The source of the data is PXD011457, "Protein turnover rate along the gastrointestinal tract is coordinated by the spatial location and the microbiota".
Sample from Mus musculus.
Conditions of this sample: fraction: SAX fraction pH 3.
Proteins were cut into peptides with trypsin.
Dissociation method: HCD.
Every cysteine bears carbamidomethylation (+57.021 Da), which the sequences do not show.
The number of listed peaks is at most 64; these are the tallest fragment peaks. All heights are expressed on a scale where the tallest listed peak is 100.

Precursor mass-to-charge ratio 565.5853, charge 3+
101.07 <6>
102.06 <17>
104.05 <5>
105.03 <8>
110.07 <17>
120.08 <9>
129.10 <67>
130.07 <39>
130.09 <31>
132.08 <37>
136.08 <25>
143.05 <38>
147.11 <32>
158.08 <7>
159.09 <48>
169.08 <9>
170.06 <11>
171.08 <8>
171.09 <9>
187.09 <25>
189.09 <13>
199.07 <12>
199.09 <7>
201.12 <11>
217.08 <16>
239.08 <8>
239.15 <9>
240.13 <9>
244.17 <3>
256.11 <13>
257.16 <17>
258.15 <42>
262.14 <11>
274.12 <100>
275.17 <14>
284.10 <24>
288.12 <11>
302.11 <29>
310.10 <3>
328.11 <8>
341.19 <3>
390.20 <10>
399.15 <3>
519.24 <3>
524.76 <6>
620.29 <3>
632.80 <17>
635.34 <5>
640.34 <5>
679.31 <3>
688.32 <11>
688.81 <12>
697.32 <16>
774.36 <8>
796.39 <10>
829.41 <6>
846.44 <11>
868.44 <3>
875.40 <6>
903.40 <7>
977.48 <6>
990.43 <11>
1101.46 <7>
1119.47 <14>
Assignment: DWESEAMGRKDDQK (99%)
Modified residues: none | Molecular formula: C69H107N21O27S | Theoretical neutral mass: 1693.7366 Da | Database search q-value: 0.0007 | Protein match: Cordon-bleu protein-like 1 (Cobll1, Q3UMF0) | Residues the ladder does not order: D1-W2, S4-E5, G8-D11
Peak identities:
274.12,a(2)
129.10,y(1)-H2O
159.09,imm. W
258.15,y(2)-NH3
147.11,y(1)
130.09,y(1)-NH3
302.11,b(2)
187.09,y(3)-NH3 2+
284.10,b(2)-H2O
102.06,imm. E
257.16,y(2)-H2O
632.80,y(11) 2+
217.08,int. ES
697.32,y(12) 2+
275.17,y(2)
189.09,int. ES-CO
199.07,int. ES-H2O
688.81,y(12)-NH3 2+
688.32,y(12)-H2O 2+
846.44,y(7)
288.12,int. SEA
390.20,y(3)
977.48,y(8)
524.76,y(9) 2+
829.41,y(7)-NH3
101.07,imm. Q
104.05,imm. M